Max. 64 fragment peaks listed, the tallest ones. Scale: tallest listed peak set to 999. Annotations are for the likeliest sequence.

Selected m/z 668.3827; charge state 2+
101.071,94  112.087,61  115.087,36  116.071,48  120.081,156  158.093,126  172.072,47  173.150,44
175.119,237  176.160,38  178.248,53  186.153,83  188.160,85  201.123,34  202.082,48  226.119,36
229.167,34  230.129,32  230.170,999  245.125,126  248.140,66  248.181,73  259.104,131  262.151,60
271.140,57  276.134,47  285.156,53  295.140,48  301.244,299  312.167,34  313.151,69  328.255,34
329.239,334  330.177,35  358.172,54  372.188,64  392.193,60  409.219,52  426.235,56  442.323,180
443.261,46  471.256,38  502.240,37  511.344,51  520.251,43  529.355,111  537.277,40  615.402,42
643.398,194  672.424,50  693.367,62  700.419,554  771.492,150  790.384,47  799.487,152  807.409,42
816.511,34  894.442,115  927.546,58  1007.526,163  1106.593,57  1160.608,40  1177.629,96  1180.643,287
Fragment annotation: 101.071 [immonium Q]; 112.087 [immonium R-NH3]; 120.081 [immonium F]; 158.093 [y1-NH3]; 172.072 [int(NG)]; 175.119 [y1]; 201.123 [int(LS)]; 202.082 [int(SN)]; 230.170 [cleaved tag]; 245.125 [y2-NH3]; 248.140 [int(QF-CO)]; 259.104 [int(SNG)]; 262.151 [y2]; 271.140 [int(NGV)]; 276.134 [int(QF)]; 285.156 [int(GVQ)]; 301.244 [a1]; 329.239 [b1]; 358.172 [int(SNGV)]; 372.188 [int(LSNG)]; 392.193 [y3-NH3]; 409.219 [y3]; 442.323 [b2]; 511.344 [b3-H2O]; 520.251 [y4-NH3]; 529.355 [b3]; 537.277 [y4]; 615.402 [a4]; 643.398 [b4]; 672.424 [a5]; 693.367 [y6]; 700.419 [b5]; 771.492 [a6]; 790.384 [y7-NH3]; 799.487 [b6]; 807.409 [y7]; 894.442 [y8]; 927.546 [b7]; 1007.526 [y9]
Match: (+229.16)-VLSNGVQFSR, probability 99%
PTMs: a TMT 6/10/11-plex tag on the N-terminus
Elemental formula: C56[13C]4H99N16[15N]O17
Theoretical neutral mass: 1334.7509 Da
Mass error: -0.1 ppm
Explained intensity: 78%
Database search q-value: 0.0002
Protein's organism: Homo sapiens
Order not shown by the fragments: none

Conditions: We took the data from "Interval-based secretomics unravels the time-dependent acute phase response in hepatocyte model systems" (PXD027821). The sample comes from Homo sapiens. Recorded for this sample: material: secretome (cell culture supernatant). Digest: trypsin. Note that the instrument was Q Exactive.